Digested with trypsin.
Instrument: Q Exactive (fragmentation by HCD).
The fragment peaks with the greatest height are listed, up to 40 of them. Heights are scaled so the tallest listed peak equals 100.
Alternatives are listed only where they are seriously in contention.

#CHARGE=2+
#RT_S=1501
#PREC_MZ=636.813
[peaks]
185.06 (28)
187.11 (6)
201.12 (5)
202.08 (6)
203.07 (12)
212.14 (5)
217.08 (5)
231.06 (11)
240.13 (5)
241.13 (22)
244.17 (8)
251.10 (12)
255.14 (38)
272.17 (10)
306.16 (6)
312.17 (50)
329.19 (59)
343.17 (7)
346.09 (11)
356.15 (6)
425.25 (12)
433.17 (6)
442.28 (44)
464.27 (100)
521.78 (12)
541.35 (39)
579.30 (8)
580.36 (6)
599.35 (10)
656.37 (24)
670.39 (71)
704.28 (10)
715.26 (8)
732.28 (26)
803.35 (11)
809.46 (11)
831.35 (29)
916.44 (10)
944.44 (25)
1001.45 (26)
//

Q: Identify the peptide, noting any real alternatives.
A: DDDTREVLGPR
Match probability: 99%

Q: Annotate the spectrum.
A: 203.07 a2, 217.08 int DT, 231.06 b2, 255.14 y2-NH3, 272.17 y2, 312.17 y3-NH3, 329.19 y3, 346.09 b3, 425.25 y4-NH3, 442.28 y4, 464.27 y8^2, 521.78 y9^2, 541.35 y5, 579.30 y10^2, 670.39 y6, 704.28 a6, 715.26 b6-NH3, 732.28 b6, 803.35 a7, 809.46 y7-NH3, 831.35 b7, 916.44 a8, 944.44 b8, 1001.45 b9